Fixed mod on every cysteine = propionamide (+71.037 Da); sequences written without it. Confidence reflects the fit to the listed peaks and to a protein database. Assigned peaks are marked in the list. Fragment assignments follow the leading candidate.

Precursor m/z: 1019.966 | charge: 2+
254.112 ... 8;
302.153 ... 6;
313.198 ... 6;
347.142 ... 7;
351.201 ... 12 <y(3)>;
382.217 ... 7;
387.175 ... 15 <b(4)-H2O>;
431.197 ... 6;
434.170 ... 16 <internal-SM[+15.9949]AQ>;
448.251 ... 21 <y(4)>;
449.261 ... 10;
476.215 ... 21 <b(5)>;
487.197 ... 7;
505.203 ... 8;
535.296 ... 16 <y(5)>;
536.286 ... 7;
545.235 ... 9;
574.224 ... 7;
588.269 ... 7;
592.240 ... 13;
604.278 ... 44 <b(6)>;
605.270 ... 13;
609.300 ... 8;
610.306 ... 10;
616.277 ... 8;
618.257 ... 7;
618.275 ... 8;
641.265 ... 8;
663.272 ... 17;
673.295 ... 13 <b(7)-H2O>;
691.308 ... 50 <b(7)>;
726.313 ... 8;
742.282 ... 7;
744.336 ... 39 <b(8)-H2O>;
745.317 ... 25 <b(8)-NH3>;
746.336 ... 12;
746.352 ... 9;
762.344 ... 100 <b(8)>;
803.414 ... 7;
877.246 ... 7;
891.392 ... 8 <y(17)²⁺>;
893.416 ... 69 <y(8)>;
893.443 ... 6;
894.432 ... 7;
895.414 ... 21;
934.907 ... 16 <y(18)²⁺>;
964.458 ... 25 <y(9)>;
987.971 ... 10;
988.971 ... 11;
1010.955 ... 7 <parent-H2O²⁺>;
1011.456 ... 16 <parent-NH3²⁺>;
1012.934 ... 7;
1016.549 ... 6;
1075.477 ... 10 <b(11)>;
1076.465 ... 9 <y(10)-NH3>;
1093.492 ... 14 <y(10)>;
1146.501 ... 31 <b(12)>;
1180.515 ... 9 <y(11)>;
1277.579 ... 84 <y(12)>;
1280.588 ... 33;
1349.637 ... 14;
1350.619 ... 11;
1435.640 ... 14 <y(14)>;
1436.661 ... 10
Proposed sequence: VASM[+15.9949]AQSAPSEAPSCSPFGK (99%)
Mods: oxidation on M4
Molecular formula: C85H135N23O31S2
Monoisotopic mass: 2037.9136 Da
Share of listed intensity explained: 65%
Bond coverage: 13 of 19
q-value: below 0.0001
Species: Homo sapiens

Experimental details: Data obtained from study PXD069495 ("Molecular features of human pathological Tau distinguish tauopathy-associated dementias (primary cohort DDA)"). Taxon: Homo sapiens. Sample conditions: material: cerebral cortex; clinical group: chronic traumatic encephalopathy; extract: sarkosyl-insoluble fraction. Peptides were produced with trypsin as the protease. Instrument: timsTOF Pro.